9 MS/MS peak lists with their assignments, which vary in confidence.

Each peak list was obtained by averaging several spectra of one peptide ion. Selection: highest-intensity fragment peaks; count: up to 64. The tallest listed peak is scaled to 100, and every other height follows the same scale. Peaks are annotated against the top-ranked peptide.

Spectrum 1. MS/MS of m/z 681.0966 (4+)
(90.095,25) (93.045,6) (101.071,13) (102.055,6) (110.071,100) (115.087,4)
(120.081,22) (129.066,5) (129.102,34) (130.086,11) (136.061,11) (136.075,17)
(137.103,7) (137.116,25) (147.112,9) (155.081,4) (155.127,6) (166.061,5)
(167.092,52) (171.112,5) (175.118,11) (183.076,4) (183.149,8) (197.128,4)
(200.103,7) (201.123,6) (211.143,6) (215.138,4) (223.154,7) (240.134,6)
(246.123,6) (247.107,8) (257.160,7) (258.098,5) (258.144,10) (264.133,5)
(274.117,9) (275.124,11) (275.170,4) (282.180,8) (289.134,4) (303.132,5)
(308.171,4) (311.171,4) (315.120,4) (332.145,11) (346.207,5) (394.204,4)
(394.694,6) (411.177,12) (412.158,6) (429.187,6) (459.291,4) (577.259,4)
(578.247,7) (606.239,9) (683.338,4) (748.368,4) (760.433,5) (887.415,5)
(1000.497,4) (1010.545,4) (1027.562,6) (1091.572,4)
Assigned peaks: a1 101.071; imm(H) 110.071; imm(F) 120.081; y1-18 129.102; y1-17 130.086; imm(Y) 136.075; y1 147.112; internal PL-28 183.149; internal AQ 200.103; internal PL 211.143; y2-18 257.160; y2-17 258.144; a2 264.133; b2-18 274.117; internal HH 275.124; y2 275.170; internal PLA 282.180; y3 346.207; b3-18 411.177; b3-17 412.158; b3 429.187; y4 459.291
Leading candidate: QYHHPLAIHLDHHT(cam)KFDDIAQK
How sure: 0.90
Backbone bonds with an ion: 5 of 21 | Protein match: D-tagatose-1,6-bisphosphate aldolase subunit GatY (gatY, P0C8J6) | Location: 72-93 | Order taken from the database: Q1-H3, H4-D18

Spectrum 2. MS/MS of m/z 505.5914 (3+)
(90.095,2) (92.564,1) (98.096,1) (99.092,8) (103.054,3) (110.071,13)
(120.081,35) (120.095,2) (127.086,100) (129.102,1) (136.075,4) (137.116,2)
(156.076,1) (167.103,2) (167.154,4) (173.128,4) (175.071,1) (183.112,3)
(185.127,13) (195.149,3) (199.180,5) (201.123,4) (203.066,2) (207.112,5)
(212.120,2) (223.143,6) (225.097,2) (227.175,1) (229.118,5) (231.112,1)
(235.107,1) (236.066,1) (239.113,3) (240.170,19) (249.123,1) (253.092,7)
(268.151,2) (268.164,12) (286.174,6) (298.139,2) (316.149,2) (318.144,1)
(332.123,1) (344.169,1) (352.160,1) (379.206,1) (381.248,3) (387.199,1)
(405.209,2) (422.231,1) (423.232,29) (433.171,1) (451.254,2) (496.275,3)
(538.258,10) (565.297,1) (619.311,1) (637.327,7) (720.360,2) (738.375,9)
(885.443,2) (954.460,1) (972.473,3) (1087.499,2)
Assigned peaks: imm(H) 110.071; imm(F) 120.081; a1 127.086; y2^2 167.103; internal TV-28 173.128; internal DS-28 175.071; internal TV-18 183.112; internal LL-28 199.180; internal TV 201.123; internal DS 203.066; internal SF-28 207.112; internal DH-28 225.097; internal LL 227.175; internal LD 229.118; internal FT-18 231.112; internal SF 235.107; internal HT 239.113; a2 240.170; internal FT 249.123; internal DH 253.092; b2 268.164; y2-17 316.149; internal VDH 352.160; b3 381.248; b4 496.275; b5-18 565.297
Leading candidate: (cam)-PLLDSFTVDHTR(cam)
How sure: 0.90
Backbone bonds with an ion: 4 of 11 | Protein match: S-ribosylhomocysteine lyase (luxS, P45578) | Location: 2-13 | Order taken from the database: P1-L2, S5-H10, T11-R12

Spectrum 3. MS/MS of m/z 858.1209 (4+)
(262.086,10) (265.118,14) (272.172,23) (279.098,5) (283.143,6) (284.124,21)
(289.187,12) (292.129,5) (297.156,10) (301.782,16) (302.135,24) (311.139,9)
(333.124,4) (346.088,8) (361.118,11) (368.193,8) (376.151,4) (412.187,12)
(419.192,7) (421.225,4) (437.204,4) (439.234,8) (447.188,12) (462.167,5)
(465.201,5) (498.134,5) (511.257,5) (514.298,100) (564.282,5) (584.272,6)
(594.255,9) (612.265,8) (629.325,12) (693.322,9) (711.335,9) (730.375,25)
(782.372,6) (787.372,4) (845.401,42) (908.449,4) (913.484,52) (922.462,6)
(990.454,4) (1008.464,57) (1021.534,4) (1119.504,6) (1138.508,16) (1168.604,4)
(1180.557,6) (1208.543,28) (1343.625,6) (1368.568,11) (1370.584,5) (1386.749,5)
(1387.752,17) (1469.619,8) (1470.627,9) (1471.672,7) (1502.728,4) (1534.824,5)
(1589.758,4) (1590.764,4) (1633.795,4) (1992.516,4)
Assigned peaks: internal TC(cam) 262.086; internal YD 279.098; a2 283.143; y3 289.187; internal YQ 292.129; internal PQA 297.156; b2 311.139; internal TC(cam)A 333.124; internal C(cam)AE 361.118; internal PQAA 368.193; internal DPQA 412.187; internal TC(cam)AE 462.167; y5 514.298; y6 629.325; y7 730.375; y8 845.401; y9-18 990.454; y9 1008.464; b10 1119.504; y11 1208.543; y12 1368.568; y13 1469.619; y13 iso1 1470.627
Leading candidate: YFVALDDTGHVINS(ph)GYQTC(cam)AEYDTDPQAAK
How sure: 0.30
Close rivals: YFVALDDTGHVINSGY(ph)QTC(cam)AEYDTDPQAAK 0.30; YFVALDDT(ph)GHVINSGYQTC(cam)AEYDTDPQAAK 0.20; YFVALDDTGHVINSGYQT(ph)C(cam)AEYDTDPQAAK 0.05
Localization is not certain.
Protein match: Osmotically-inducible putative lipoprotein OsmE (osmE, P0ADB1) | Location: 83-112

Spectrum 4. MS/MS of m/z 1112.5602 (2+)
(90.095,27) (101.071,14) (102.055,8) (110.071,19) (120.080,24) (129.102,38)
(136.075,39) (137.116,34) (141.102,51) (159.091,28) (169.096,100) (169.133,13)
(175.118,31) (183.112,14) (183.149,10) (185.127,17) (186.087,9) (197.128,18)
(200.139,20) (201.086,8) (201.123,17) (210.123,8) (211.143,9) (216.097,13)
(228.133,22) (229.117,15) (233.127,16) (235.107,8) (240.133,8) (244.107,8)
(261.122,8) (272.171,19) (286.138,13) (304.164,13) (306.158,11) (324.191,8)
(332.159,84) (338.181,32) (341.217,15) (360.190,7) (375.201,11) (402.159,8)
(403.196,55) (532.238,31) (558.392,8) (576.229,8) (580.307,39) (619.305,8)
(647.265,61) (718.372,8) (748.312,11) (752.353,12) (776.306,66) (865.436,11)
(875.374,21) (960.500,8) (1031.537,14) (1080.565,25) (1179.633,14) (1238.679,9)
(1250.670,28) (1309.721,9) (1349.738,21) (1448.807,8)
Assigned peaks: imm(E) 102.055; imm(F) 120.080; imm(Y) 136.075; y1 175.118; internal AE 201.086; internal EV-28 201.123; internal EV 229.117; internal LGD 286.138; a3 304.164; b3 332.159; y2 338.181; a4 375.201; b4 403.196; b5 532.238; y4 580.307; b6 647.265; a7 748.312; y6 752.353; b7 776.306; y7 865.436; b8 875.374; y9 1080.565; y10 1179.633; y11 1250.670; y12 1349.738; y13 1448.807
Leading candidate: (prop)-AGFAEDEVVAVSKLGDIEYR
How sure: 0.99
Backbone bonds with an ion: 14 of 19 | Order taken from the database: A1-F3, S12-K13, G15-D16, I17-E18

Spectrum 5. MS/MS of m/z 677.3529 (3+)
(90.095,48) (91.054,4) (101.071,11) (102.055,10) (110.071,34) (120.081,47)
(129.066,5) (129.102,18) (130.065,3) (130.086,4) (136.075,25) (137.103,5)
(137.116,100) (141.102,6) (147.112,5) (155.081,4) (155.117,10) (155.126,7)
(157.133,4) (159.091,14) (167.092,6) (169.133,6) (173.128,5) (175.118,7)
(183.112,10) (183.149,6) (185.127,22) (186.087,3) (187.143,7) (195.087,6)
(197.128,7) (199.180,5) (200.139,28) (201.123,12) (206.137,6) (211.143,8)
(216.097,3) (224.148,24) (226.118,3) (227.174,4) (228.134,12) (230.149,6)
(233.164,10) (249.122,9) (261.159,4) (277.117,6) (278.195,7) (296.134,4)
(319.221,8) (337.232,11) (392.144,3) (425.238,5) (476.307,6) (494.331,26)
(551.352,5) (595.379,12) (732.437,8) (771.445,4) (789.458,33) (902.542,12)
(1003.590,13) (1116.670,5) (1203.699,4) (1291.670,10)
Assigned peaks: imm(E) 102.055; imm(H) 110.071; imm(F) 120.081; y12-18 1291.670
Leading candidate: SK(deam)IFEDN(deam)SLTIGHTPLVR(cit)
How sure: 0.60

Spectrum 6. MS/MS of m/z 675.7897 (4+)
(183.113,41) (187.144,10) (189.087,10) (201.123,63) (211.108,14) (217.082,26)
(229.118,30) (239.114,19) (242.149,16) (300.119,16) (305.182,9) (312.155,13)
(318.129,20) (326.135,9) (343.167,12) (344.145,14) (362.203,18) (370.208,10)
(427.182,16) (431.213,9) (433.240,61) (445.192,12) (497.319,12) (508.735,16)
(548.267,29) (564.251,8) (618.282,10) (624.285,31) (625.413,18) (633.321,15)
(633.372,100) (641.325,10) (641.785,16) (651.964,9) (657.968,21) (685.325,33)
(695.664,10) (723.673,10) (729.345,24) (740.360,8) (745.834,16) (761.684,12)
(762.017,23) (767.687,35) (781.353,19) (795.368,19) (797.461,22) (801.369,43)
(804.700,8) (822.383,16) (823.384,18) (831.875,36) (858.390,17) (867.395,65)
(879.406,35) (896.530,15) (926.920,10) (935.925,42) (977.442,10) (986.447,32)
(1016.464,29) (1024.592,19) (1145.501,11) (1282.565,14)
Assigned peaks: internal DT-28 189.087; internal DT 217.082; internal TH 239.114; y3 305.182; y7^2 343.167; y4 362.203; internal DTLT 431.213; y5 433.240; y10^2 508.735; y6 548.267; y11-18^2 564.251; y18^3 624.285; y12^2 641.785; y19^3 657.968; y7 685.325; y20^3 695.664; y21^3 729.345; y14^2 745.834; y22^3 767.687; y15^2 781.353; y8 822.383; y16^2 831.875; y17-18^2 858.390; y17^2 867.395; y9 879.406; y18-18^2 926.920; y18^2 935.925; y19-18^2 977.442; y19^2 986.447; y10 1016.464; y11 1145.501; y12 1282.565
Leading candidate: M(ox)AT(ph)DTLTHATAHAHEHGHHDAGGTK
How sure: 0.45
Close rivals: M(ox)ATDT(ph)LTHATAHAHEHGHHDAGGTK 0.40; M(ox)ATDTLT(ph)HATAHAHEHGHHDAGGTK 0.10
Localization is not certain.
Protein match: Cytochrome bo(3) ubiquinol oxidase subunit 3 (cyoC, P0ABJ3) | Location: 1-25

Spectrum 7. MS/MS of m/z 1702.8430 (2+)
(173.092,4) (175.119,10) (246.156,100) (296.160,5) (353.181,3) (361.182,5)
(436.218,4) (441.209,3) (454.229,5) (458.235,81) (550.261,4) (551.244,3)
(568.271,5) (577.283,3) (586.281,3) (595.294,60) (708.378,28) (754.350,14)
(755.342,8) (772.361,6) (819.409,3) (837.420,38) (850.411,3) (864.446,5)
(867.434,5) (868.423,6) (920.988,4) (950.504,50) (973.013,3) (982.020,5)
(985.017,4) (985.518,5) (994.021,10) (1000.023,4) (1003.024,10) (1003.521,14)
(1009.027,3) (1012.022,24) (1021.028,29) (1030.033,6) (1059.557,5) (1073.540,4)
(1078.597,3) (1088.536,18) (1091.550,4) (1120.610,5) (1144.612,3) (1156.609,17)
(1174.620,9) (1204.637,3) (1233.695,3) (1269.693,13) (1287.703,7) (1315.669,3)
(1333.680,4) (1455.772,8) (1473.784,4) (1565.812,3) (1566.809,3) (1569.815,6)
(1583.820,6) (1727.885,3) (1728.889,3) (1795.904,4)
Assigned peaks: b2 173.092; y1 175.119; y2 246.156; y3 361.182; y4-17 441.209; y4 458.235; y5-18 577.283; y5 595.294; y6 708.378; y7-18 819.409; y7 837.420; y8 950.504; y17-98^2 973.013; y9 1078.597; y12-18 1473.784; b29-98^2 1566.809
Leading candidate: TAEEAIFAAHLAHEALGT(ph)NWLKLEIHPDAR
How sure: 0.60
Close rivals: T(ph)AEEAIFAAHLAHEALGTNWLKLEIHPDAR 0.30
Localization is not certain.

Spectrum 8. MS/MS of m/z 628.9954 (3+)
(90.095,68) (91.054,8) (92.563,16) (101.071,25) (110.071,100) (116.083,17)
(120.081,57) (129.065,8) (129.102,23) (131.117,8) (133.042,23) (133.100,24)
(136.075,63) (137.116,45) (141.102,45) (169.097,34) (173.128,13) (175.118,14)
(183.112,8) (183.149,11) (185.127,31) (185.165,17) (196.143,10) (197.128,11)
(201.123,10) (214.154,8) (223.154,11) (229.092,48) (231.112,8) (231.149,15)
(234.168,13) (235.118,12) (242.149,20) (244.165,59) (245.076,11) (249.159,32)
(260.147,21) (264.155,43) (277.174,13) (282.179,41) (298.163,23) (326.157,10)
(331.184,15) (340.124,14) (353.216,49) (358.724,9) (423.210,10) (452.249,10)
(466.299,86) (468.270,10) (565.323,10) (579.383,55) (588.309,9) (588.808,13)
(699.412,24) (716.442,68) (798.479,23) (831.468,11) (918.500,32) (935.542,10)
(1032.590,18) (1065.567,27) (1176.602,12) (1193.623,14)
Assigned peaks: imm(Q) 101.071; imm(H) 110.071; imm(F) 120.081; imm(Y) 136.075; a2 141.102; b2 169.097; internal IAP 282.179; y2-17 298.163; internal SDH 340.124; internal PK(carb)Y(carb)I 588.309
Leading candidate: APK(carb)Y(carb)IQFSDHIIAPR(carb)
How sure: 0.60

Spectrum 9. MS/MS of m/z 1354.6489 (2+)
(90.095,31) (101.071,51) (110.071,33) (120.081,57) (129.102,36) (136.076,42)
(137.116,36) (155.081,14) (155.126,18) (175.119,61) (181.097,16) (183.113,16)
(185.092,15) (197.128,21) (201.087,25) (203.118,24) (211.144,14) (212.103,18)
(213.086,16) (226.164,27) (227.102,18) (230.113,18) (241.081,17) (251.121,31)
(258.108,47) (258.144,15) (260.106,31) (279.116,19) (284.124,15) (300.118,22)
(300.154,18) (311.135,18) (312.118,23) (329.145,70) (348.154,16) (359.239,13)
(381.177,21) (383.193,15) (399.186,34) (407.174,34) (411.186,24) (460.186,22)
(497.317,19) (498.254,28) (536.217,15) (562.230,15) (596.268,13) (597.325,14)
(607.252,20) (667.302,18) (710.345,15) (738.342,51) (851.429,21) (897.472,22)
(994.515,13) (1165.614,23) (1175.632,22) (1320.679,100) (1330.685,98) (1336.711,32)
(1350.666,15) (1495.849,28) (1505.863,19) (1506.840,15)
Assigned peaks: imm(Q) 101.071; imm(F) 120.081; a2 251.121; b2 279.116; b3 407.174; b4 536.217; b5 607.252; y17-18^2 851.429
Leading candidate: FMQEAVPEGT(carb)GAM(ox)AAIIGLDDASIAK(carb)
How sure: 0.60

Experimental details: Source organism: Escherichia coli. The technique used to fragment the peptides was HCD.